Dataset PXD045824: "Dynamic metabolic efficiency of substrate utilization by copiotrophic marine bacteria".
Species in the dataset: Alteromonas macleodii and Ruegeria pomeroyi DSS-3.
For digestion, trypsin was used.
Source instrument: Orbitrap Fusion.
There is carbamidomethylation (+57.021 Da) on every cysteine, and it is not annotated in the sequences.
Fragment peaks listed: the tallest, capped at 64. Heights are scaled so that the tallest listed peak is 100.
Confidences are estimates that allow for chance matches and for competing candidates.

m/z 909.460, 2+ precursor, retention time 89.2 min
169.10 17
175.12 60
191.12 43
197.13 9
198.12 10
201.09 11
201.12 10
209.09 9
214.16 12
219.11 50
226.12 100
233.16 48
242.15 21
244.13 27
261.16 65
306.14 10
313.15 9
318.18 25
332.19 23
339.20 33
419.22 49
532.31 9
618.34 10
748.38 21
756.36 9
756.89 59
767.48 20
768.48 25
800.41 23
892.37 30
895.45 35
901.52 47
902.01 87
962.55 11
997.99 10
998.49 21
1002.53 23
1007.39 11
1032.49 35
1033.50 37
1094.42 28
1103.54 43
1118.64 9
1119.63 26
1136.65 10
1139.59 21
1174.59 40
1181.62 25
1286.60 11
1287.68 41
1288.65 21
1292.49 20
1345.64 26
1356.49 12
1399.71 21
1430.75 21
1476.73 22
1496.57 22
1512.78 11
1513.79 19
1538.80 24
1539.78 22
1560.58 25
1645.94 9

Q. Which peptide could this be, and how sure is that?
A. AFSPQLAAHFSEISANK (almost certain)

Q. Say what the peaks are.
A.
mz,ion
191.12,a2
219.11,b2
244.13,y2-NH3
261.16,y2
306.14,b3
313.15,int. SPQ
332.19,y3
339.20,int. PQL
419.22,y4
532.31,y5
748.38,y7
756.89,y14^2
800.41,y15^2
895.45,y8
1032.49,y9
1033.50,y9+i
1103.54,y10
1174.59,y11
1286.60,b12
1287.68,y12
1399.71,b13
1512.78,y14
1513.79,y14+i
1539.78,b15-H2O

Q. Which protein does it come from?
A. Peptidyl-dipeptidase, putative (SPO0414, Q5LWC8, Ruegeria pomeroyi), residues 92 to 108.